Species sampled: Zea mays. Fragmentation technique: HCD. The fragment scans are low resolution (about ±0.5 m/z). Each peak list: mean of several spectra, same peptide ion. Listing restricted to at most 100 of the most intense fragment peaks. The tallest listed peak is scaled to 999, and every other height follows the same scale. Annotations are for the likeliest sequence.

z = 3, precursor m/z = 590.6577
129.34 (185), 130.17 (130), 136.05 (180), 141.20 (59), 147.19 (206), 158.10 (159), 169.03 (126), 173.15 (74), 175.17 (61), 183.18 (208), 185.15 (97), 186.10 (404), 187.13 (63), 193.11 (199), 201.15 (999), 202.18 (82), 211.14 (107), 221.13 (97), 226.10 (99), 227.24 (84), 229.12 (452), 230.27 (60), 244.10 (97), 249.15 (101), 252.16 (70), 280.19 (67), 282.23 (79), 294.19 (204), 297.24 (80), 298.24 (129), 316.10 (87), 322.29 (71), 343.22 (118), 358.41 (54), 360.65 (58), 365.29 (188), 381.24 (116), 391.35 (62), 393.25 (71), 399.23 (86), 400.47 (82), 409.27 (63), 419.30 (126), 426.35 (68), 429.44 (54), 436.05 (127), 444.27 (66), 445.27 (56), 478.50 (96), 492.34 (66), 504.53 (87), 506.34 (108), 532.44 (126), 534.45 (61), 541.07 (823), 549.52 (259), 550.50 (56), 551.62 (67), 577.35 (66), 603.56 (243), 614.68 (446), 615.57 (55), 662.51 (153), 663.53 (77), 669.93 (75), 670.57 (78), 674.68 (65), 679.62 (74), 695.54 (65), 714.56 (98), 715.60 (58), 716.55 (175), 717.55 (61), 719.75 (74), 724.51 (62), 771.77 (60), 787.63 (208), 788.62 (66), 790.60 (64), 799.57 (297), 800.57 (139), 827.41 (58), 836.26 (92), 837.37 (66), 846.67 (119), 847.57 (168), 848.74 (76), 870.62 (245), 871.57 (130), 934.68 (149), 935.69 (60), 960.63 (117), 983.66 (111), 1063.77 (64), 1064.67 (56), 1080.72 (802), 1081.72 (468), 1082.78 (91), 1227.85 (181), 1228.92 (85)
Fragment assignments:
m/z 147.19: y1
m/z 183.18: y3++
m/z 201.15: a2
m/z 211.14: b2-H2O
m/z 229.12: b2
m/z 294.19: y2
m/z 343.22: b3
m/z 365.29: y3
m/z 436.05: y8++
m/z 478.50: y4
m/z 492.34: y9++
m/z 541.07: y10++
m/z 549.52: y5
m/z 550.50: y5 13C
m/z 614.68: y11++
m/z 662.51: y6
m/z 663.53: y6 13C
m/z 714.56: y13++
m/z 799.57: y7
m/z 800.57: y7 13C
m/z 836.26: y15++
m/z 870.62: y8
m/z 871.57: y8 13C
m/z 983.66: y9
m/z 1080.72: y10
m/z 1081.72: y10 13C
m/z 1227.85: y11
m/z 1228.92: y11 13C
Peptide: VENAEFPLAHIAIAFK
Reliability: near certain, 99%
Lower-ranked matches: -
Modified residues: none
Molecular formula: C84H128N20O22
Calculated monoisotopic mass: 1768.9512 Da
Cleavages seen: 14 of 15
Order not shown by the fragments: A4-E5